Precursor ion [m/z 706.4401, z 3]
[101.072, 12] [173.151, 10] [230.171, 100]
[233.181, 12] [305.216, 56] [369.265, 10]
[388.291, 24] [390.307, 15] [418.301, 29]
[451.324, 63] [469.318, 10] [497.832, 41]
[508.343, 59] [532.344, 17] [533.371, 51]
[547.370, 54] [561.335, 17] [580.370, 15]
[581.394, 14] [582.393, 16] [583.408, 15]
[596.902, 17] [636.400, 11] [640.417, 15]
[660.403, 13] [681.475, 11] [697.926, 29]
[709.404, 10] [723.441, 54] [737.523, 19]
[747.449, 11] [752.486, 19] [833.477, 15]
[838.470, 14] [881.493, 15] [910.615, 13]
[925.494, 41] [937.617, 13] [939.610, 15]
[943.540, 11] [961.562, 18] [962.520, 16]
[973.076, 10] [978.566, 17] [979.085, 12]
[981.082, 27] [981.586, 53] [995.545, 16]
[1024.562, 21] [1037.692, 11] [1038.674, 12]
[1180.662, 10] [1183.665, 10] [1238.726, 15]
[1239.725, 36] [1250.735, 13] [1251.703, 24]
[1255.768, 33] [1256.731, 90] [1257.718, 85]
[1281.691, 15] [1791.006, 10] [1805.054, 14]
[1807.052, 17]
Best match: [TMTpro]-K[TMTpro]VTGVVSDSQGK[TMTpro], probability 90%
Mods: a TMTpro tag on the N-terminus, a TMTpro tag on K1 and a TMTpro tag on K12
Molecular formula: C74[13C]21H164N18[15N]6O28
Theoretical neutral mass: 2116.2674 Da
Mass error: +14.7 ppm
Explained intensity: 36%
Backbone bonds with an ion: 11 of 11
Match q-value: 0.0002
Taxon: Mus musculus
Peaks accounted for:
[101.072, 12][immonium Q] [173.151, 10][?] [230.171, 100][?]
[233.181, 12][?] [305.216, 56][cleaved tag] [369.265, 10][b1²⁺]
[388.291, 24][?] [390.307, 15][?] [418.301, 29][?]
[451.324, 63][y1] [469.318, 10][b3²⁺] [497.832, 41][b4²⁺]
[508.343, 59][y2] [532.344, 17][?] [533.371, 51][?]
[547.370, 54][b5²⁺] [561.335, 17][?] [580.370, 15][?]
[581.394, 14][?] [582.393, 16][?] [583.408, 15][?]
[596.902, 17][b6²⁺] [636.400, 11][y3] [640.417, 15][b7²⁺]
[660.403, 13][?] [681.475, 11][?] [697.926, 29][b8²⁺]
[709.404, 10][?] [723.441, 54][y4] [737.523, 19][b1]
[747.449, 11][?] [752.486, 19][?] [833.477, 15][?]
[838.470, 14][y5] [881.493, 15][?] [910.615, 13][?]
[925.494, 41][y6] [937.617, 13][b3] [939.610, 15][?]
[943.540, 11][?] [961.562, 18][?] [962.520, 16][?]
[973.076, 10][?] [978.566, 17][?] [979.085, 12][?]
[981.082, 27][?] [981.586, 53][?] [995.545, 16][?]
[1024.562, 21][y7] [1037.692, 11][?] [1038.674, 12][?]
[1180.662, 10][y9] [1183.665, 10][?] [1238.726, 15][?]
[1239.725, 36][?] [1250.735, 13][?] [1251.703, 24][?]
[1255.768, 33][?] [1256.731, 90][?] [1257.718, 85][?]
[1281.691, 15][y10] [1791.006, 10][?] [1805.054, 14][?]
[1807.052, 17][?]

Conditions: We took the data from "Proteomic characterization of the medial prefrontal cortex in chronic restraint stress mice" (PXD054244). Organism of origin: Mus musculus. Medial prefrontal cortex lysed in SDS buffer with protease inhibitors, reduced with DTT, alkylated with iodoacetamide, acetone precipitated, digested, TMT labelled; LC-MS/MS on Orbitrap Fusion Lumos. The sample: material: medial prefrontal cortex. Proteolytic enzyme: trypsin. Data were collected on Orbitrap Fusion Lumos.